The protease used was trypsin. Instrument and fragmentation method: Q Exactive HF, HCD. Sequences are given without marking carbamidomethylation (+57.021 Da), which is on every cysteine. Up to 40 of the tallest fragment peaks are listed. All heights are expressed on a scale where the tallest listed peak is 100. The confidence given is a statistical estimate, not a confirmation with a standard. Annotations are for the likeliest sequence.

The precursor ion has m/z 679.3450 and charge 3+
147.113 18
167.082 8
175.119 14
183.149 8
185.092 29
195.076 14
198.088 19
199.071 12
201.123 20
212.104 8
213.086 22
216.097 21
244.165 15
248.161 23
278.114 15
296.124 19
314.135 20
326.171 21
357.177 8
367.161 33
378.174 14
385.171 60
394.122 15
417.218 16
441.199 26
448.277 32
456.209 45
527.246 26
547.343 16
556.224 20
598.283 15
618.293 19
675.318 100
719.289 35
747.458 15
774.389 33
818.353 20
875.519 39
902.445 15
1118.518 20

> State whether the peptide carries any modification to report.
No reportable modification.

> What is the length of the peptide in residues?
A total of 19 residues.

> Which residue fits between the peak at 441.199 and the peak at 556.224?
A difference of 115.025 is observed; it matches aspartate (D), residue mass 115.027.

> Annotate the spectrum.
147.11,y1 +K
248.16,y2 +T
448.28,y4 +SL
547.34,y5 +V
747.46,y7 +SL
875.52,y9 +GA
213.09,b2 +DP
326.17,b3 +L
441.20,b4 +D
556.22,b5 +D
719.29,b6 +Y
818.35,b7 +V
195.08,b2-H2O
185.09,a2
198.09,internal-GAS-H2O
216.10,internal-GAS
394.12,internal-DDY

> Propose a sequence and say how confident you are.
DPLDDYVNTQGASLVSLTK [0.99]